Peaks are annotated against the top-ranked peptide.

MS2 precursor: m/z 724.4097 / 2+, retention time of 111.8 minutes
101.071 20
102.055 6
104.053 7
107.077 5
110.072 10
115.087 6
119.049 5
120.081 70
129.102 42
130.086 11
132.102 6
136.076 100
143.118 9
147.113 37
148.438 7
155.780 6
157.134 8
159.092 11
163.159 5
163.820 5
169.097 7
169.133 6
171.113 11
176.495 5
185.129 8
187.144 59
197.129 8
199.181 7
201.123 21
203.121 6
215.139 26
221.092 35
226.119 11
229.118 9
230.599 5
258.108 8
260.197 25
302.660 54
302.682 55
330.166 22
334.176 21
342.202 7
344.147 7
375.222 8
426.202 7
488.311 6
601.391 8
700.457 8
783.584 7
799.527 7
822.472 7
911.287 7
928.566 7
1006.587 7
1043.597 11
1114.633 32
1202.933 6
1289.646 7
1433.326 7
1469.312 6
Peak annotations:
- 147.113: y1+
- 260.197: y2+
- 375.222: y3+
- 488.311: y4+
- 601.391: y5+
- 700.457: y6+
- 799.527: y7+
- 928.566: y8+
- 1043.597: y9+
- 1114.633: y10+
- 221.092: b2+
- 334.176: b3+
- 129.102: y1-H2O+
- 130.086: y1-NH3+
- 342.202: int LLD
- 344.147: int DEV
- 102.055: imm E
- 136.076: imm Y
Best hit: YGIADEVVLLDIK 0.99
Chemical formula: C67H110N14O21
Error: +5.4 ppm
Share of listed intensity explained: 40%
Bond coverage: 11 of 12
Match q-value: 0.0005
Neutral mass: 1446.805 Da

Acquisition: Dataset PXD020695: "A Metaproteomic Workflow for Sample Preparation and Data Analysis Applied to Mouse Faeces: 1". Faecal microbial cells extracted in phosphate/Tween buffer, SDS lysis with bead beating, acetone/methanol precipitation, LysC/trypsin digestion, C18 StageTips; EASY-nLC 1200 with 20 cm C18 column, 113 min gradient, Q Exactive HF top-12 DDA with HCD. Experimental condition: organism: mouse gut metagenome; material: faeces. The proteins were cleaved with trypsin. Measured on Q Exactive HF (HCD).